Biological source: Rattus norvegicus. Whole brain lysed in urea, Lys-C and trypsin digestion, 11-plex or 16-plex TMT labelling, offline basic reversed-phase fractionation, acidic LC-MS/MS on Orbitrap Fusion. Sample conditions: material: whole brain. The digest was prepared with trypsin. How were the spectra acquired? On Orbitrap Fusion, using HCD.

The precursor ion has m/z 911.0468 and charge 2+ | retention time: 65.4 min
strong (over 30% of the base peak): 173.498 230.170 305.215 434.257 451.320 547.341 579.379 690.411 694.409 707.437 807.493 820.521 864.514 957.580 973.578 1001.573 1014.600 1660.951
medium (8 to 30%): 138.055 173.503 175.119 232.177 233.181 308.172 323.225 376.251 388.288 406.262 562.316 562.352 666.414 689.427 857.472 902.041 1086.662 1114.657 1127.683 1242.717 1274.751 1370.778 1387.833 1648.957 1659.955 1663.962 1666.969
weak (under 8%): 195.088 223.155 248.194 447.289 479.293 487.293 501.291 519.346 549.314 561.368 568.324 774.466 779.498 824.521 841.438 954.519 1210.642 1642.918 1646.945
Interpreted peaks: 195.09 [int GH]; 305.22 [whole tag]; 308.17 [int LGH]; 406.26 [a1+]; 434.26 [b1+]; 451.32 [y1+]; 479.29 [y5++]; 501.29 [b6++]; 519.35 [a2+]; 547.34 [b2+]; 561.37 [y2-H2O+]; 562.35 [y2-NH3+]; 579.38 [y2+]; 666.41 [a3+]; 689.43 [y3-H2O+]; 690.41 [y3-NH3+]; 694.41 [b3+]; 707.44 [y3+]; 779.50 [a4+]; 807.49 [b4+]; 820.52 [y4+]; 864.51 [b5+]; 902.04 [precursor-H2O++]; 957.58 [y5+]; 973.58 [a6+]; 1001.57 [b6+]; 1014.60 [y6+]; 1086.66 [a7+]; 1114.66 [b7+]; 1127.68 [y7+]; 1242.72 [b8+]; 1274.75 [y8+]; 1370.78 [b9+]; 1387.83 [y9+]
Proposed peptides:
1) (+304.21)-ELFLGHIQQK(+304.21) (99%)
Modified residues: a TMTpro tag on the N-terminus and a TMTpro tag on K10
Theoretical neutral mass: 1820.0805 Da
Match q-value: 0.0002
Protein: Complex I assembly factor ACAD9, mitochondrial (Acad9, B1WC61)
Position in protein: 46-55
Observed mass: 1820.079 Da